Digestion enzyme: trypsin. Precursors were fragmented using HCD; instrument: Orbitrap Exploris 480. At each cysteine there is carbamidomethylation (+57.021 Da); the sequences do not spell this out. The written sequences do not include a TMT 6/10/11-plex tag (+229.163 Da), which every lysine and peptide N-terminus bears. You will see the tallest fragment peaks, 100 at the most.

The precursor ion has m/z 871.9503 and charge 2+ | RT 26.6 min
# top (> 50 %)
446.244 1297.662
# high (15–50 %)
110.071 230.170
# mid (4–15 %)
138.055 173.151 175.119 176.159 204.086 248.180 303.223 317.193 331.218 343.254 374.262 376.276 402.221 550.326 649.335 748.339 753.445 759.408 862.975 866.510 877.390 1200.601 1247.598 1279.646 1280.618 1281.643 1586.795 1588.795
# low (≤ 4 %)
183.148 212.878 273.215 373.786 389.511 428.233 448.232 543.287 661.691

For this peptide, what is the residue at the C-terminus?
Arginine (R)

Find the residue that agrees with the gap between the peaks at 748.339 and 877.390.
Difference 129.051, in line with glutamate (E) (residue mass 129.043).

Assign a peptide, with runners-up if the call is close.
TDPPIIEGNMEAAR - near certain, 99%

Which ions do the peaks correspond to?
175.119,y1 +R
317.193,y3 +AA
748.339,y7
877.390,y8 +E
1200.601,y11 +PII
649.335,y12²⁺ +P
331.218,b1 +T
446.244,b2 +D
543.287,b3 +P
753.445,b5 +PI
866.510,b6 +I
1297.662,b10
428.233,b2-H2O
1279.646,b10-H2O
1280.618,b10-NH3
303.223,a1
550.326,int(PPIIE)
230.170,cleaved tag

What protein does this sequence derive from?
Contactin-1 (CNTN1, Q12860), residues 654 to 667.

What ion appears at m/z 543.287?
m/z 543.287 is b3: the first 3 residues (TDP), charge 1+.